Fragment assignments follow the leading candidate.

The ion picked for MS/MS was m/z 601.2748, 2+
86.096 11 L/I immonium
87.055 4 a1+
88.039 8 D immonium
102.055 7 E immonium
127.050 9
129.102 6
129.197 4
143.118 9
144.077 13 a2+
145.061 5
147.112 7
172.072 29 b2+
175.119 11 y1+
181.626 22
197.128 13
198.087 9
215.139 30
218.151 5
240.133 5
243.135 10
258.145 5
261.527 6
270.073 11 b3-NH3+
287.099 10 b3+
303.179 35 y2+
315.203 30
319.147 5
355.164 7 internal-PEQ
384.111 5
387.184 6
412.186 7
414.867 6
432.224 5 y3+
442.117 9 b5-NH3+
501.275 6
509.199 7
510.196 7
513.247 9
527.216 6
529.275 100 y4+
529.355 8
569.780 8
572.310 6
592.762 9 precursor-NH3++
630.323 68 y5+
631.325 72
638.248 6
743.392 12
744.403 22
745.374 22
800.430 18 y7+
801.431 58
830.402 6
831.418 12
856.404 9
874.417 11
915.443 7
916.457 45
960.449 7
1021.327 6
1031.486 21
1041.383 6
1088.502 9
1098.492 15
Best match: NGDDGLTPEQR (confident)
Modified residues: none | Formula: C47H76N16O21 | Calculated monoisotopic mass: 1200.5371 Da | Error: -1.7 ppm | Matched intensity: 37% | Bond coverage: 8 of 10 | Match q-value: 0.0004 | Residues the ladder does not order: N1-G2, G5-L6

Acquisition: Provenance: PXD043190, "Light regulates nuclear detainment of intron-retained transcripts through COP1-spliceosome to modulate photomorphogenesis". Sample from Arabidopsis thaliana. The sample: genotype: DCS1 overexpression (YFP tag); treatment: immunoprecipitation bait DCS1 (YFP tag). Protease used: trypsin. Mass spectrometer: Orbitrap Fusion. Fragmentation method: HCD.